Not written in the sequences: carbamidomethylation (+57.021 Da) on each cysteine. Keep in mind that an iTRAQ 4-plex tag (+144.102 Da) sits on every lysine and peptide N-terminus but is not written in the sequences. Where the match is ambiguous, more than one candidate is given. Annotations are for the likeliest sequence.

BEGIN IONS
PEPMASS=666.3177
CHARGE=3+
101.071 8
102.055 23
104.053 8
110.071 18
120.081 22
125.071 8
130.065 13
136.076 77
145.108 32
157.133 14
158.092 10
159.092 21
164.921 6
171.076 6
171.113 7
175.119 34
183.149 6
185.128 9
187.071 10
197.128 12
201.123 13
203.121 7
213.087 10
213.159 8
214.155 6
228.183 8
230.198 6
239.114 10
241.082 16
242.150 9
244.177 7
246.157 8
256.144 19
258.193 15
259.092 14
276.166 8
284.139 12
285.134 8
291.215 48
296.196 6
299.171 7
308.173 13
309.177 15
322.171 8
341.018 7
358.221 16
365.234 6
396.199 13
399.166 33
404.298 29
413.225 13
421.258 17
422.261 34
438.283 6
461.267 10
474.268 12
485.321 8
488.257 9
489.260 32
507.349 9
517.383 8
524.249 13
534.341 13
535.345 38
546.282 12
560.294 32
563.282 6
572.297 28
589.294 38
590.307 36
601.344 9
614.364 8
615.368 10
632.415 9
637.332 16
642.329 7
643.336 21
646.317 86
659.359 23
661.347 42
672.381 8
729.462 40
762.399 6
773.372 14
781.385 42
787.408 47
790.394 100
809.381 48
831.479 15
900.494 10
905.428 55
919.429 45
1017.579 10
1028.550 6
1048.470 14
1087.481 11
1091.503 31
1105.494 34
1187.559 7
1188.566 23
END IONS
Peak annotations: y1 = 175.119, y2 = 276.166, y3 = 413.225, y4 = 560.294, y5 = 659.359, y6 = 790.394, y7 = 905.428, y8 = 1091.503, y9 = 1188.566, b1 = 258.193, b3 = 474.268, b4 = 589.294, b5 = 646.317, b6 = 809.381, y1-NH3 = 158.092, y3-NH3 = 396.199, y5-NH3 = 642.329, y6-NH3 = 773.372, a1 = 230.198, a6 = 781.385, int. PWD = 399.166, imm. E = 102.055, imm. M = 104.053, imm. H = 110.071, imm. F = 120.081, imm. Y = 136.076, imm. W = 159.092, whole tag = 145.108
Candidate peptides: {"ISEDGYPWDMVFHTR": "99%"}
Modifications: only the fixed ones
Molecular formula: C88[13C]3H129N22[15N]O26S
Calculated mass: 1995.9271 Da
Error: +2.1 ppm
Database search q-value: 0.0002
Neutral mass: 1995.931 Da

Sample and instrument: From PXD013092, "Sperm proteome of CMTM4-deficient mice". The sample material stems from Mus musculus. Experimental condition: material: sperm; itraq mix: Cmtm4 knockout and wild type. Digestion was done with trypsin. MS instrument: Q Exactive.